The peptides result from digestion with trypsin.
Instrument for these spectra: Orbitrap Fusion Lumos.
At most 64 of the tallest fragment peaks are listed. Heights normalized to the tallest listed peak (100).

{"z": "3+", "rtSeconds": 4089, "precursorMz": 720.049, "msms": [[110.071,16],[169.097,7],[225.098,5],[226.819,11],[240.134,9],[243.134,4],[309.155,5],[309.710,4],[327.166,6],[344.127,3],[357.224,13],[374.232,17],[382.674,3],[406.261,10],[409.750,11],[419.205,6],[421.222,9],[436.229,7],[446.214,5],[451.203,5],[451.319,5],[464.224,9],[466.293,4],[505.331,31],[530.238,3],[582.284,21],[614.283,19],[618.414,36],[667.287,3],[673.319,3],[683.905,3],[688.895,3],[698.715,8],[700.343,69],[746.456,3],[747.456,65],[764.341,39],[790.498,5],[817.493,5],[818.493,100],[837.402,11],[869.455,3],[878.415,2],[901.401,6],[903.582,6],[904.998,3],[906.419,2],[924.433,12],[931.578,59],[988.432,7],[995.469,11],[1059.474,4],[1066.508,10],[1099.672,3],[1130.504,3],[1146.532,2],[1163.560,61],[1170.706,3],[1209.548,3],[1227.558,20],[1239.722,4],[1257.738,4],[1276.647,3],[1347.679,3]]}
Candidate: (tmtpro)-TVLEALPAASHPMDVM(ox)R
Probability: 98%
Lower-ranked matches: none found
Mods: a TMTpro tag on the N-terminus and oxidation on M16
Chemical formula: C87[13C]7H157N23[15N]2O28S2
Theoretical neutral mass: 2157.1247 Da
Bonds covered: 13 of 16
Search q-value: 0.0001
Precursor neutral mass: 2157.125 Da
Fragment ions:
- y3, 421.222
- y5, 667.287
- y6, 764.341
- y6²⁺, 382.674
- y7, 901.401
- y7²⁺, 451.203
- y8, 988.432
- y9, 1059.474
- y9²⁺, 530.238
- y10, 1130.504
- y11, 1227.558
- y11²⁺, 614.283
- b1, 406.261
- b2, 505.331
- b3, 618.414
- b4, 747.456
- b5, 818.493
- b6, 931.578
- b8, 1099.672
- b9, 1170.706
- b10, 1257.738
- b14²⁺, 869.455
- y3-CH4SO, 357.224
- y6-CH4SO, 700.343
- y7-CH4SO, 837.402
- y7-CH4SO²⁺, 419.205
- y8-CH4SO, 924.433
- y9-CH4SO, 995.469
- y10-CH4SO, 1066.508
- y11-CH4SO, 1163.560
- y11-H2O, 1209.548
- y11-CH4SO²⁺, 582.284
- y12-CH4SO, 1276.647
- y13-CH4SO, 1347.679
- b10-H2O, 1239.722
- b11-H2O²⁺, 688.895
- a5, 790.498
- a6, 903.582
- parent-CH4SO³⁺, 698.715
- internal-PA, 169.097
- internal-SH, 225.098
- internal-PAA, 240.134
- internal-LE, 243.134
- internal-PAAS, 327.166
- internal-PMD, 344.127
- internal-PAASH, 464.224
- imm. H, 110.071